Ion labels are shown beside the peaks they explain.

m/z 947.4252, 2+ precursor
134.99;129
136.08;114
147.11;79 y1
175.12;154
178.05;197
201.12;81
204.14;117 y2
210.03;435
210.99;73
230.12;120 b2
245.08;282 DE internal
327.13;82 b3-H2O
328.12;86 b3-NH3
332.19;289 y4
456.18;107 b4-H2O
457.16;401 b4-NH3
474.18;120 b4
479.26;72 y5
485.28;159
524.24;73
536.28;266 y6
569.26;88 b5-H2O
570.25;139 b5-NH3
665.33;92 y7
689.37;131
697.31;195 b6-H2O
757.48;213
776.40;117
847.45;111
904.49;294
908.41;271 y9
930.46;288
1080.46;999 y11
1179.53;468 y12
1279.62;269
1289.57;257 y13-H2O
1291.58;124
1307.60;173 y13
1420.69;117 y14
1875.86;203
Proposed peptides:
1) QTDELQVGDNEEGFGAGK [99%]
Modifications: none; Molecular formula: C78H120N22O33; Precursor error: -1.6 ppm; Protein: Low-affinity phosphate transporter PHO90 (PHO90, P39535); Protein's organism: Saccharomyces cerevisiae; Observed mass: 1892.836 Da; Order taken from the database: Q1-T2, D3-E4, G8-D9, N10-E11, G15-A16

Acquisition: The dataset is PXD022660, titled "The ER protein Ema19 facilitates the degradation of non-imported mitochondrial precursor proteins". Organisms in this study: Chlamydomonas reinhardtii and Saccharomyces cerevisiae. The study asks how the ER membrane protein Ema19 affects the fate of mitochondrial precursor proteins that fail to be imported in yeast. Experimental condition: material: cell lysate; medium: full medium with 2% glucose; extract: GFP-Trap co-immunoprecipitation, on-bead tryptic digest. The proteins underwent trypsin digestion. Tandem mass spectra were obtained on Q Exactive HF. The software merged each recognised isotope cluster into one peak at charge 1.